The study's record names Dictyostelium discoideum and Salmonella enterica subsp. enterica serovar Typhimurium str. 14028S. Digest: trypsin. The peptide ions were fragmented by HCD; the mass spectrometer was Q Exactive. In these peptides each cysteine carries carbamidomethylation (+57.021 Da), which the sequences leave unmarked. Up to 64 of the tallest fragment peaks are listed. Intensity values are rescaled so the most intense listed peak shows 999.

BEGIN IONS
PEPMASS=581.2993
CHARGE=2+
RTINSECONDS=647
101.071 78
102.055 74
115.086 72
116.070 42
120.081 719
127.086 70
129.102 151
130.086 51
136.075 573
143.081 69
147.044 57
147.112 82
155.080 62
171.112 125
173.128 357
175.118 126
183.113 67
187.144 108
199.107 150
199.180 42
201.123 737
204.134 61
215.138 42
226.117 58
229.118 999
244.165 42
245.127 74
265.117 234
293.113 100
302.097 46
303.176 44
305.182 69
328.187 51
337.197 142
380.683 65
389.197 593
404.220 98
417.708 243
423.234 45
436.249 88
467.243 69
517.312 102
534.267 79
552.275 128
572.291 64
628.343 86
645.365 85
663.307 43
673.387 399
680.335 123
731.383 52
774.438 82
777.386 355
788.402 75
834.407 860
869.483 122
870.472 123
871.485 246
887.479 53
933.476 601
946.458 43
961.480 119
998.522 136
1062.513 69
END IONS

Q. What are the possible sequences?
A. VEVGPQT[Formyl]FTR (0.85); VEVGPQTFT[Formyl]R (0.05)
These differ only in where the modification sits.

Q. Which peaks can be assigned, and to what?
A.
175.118	y1 +R
423.234	y3 +FT
552.275	y4 +T[Formyl]
680.335	y5 +Q
777.386	y6 +P
389.197	y6^2+
834.407	y7 +G
417.708	y7^2+
933.476	y8 +V
467.243	y8^2+
1062.513	y9 +E
229.118	b2 +VE
328.187	b3 +V
534.267	y4-H2O
663.307	y5-NH3
380.683	y6-NH3^2+
201.123	a2
572.291	p-H2O^2+
127.086	internal GP-CO
155.080	internal GP
226.117	internal PQ
101.071	imm. Q
102.055	imm. E
120.081	imm. F

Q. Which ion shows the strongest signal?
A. For m/z 229.118, the assignment is b2: the first 2 residues (VE), charge 1+.

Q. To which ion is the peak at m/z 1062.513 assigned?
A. The ion observed at m/z 1062.513 is y9. It represents the last 9 residues (EVGPQTFTR), charge 1+.

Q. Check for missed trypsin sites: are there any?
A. Missed sites: 0.

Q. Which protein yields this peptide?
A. Major vault protein alpha (mvpA, P34118, Dictyostelium discoideum), residues 28 to 37 (other genes whose proteins hold it: 1).